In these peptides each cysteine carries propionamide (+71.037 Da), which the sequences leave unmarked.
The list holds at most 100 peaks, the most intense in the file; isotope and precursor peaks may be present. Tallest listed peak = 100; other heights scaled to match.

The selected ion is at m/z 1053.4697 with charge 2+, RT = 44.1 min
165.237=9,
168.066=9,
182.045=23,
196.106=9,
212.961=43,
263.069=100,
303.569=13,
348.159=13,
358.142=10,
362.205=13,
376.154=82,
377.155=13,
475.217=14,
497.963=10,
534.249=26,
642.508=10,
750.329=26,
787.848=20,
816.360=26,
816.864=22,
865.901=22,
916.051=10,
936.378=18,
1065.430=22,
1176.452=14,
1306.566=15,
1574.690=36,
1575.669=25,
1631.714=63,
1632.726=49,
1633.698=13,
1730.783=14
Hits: {"DM[+15.9949]IVGPGNLQEGESEGDSQK": "near certain, 99%"}
Mods: oxidation on M2
Elemental formula: C84H136N24O37S
Calculated mass: 2104.9219 Da
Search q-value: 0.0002
Measured neutral mass: 2104.925 Da
Termini: one end was not made by the enzyme
Order not shown by the fragments: D1-M2, P6-N8, L9-Q10, G12-E13, S14-E15, G16-D17, S18-K20
Annotation:
mz,ion
263.069,b(2)
376.154,b(3)
1631.714,y(16)
1632.726,y(16) iso1
1574.690,y(15)
816.360,y(16)++
534.249,y(5)
750.329,y(7)
816.864,y(16)++ iso1
1065.430,y(10)
865.901,y(17)++
787.848,y(15)++
936.378,y(9)
1306.566,y(12)
1730.783,y(17)
475.217,b(4)
1176.452,y(11)-NH3
362.205,y(3)
377.155,b(3) iso1
348.159,a(3)
358.142,b(3)-H2O

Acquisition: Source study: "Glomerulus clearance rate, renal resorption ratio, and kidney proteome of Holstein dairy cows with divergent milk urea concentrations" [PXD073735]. Taxonomy: Bos taurus. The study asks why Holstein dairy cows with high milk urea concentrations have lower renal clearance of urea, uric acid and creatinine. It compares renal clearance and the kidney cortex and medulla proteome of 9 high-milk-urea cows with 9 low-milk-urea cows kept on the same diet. Digestion enzyme: trypsin. Instrument of acquisition: Q Exactive HF.